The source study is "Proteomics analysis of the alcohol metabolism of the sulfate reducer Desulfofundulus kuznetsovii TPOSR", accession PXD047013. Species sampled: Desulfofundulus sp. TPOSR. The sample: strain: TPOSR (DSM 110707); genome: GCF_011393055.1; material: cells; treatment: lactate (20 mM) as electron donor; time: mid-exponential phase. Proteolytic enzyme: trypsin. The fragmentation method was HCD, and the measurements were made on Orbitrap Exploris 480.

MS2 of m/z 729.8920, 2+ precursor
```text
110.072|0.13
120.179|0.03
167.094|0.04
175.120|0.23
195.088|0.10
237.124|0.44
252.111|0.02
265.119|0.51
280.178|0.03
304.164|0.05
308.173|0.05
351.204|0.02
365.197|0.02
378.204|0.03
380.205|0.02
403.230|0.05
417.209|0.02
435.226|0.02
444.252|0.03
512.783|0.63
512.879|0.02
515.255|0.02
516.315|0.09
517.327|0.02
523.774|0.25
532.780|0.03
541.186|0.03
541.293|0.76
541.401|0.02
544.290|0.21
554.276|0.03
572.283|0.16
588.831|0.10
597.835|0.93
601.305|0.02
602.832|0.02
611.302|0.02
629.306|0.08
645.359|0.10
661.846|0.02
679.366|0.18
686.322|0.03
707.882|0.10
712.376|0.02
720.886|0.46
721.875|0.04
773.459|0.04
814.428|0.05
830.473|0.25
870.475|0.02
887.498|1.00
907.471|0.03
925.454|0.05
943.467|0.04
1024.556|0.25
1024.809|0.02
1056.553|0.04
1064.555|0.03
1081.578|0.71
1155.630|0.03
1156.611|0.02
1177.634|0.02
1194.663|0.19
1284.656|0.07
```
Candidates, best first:
1. TYIGHGGKEIVER [99%]
Mods: none | Calculated mass: 1457.7627 Da | Matched intensity: 92% | Cleavages seen: 12 of 12 | Residues the ladder does not order: none
Annotation: y1 = 175.120, y2 = 304.164, y3 = 403.230, y4 = 516.315, y5 = 645.359, y6 = 773.459, y7 = 830.473, y8 = 887.498, y8^2 = 444.252, y9 = 1024.556, y9^2 = 512.783, y10 = 1081.578, y10^2 = 541.293, y11 = 1194.663, y11^2 = 597.835, y12^2 = 679.366, b2 = 265.119, b3 = 378.204, b4 = 435.226, b5 = 572.283, b6 = 629.306, b7 = 686.322, b8 = 814.428, b9 = 943.467, b10 = 1056.553, b11 = 1155.630, b12 = 1284.656, y8-17 = 870.475, y10-17 = 1064.555, y10-17^2 = 532.780, y11-17 = 1177.634, y11-18^2 = 588.831, b5-18 = 554.276, b6-18 = 611.302, b9-18 = 925.454, a2 = 237.124, a5 = 544.290, p-18^2 = 720.886, internal GH-28 = 167.094, internal GH = 195.088, internal GHG = 252.111, internal IGH = 308.173, internal IGHG = 365.197, internal HGGK = 380.205, imm. H = 110.072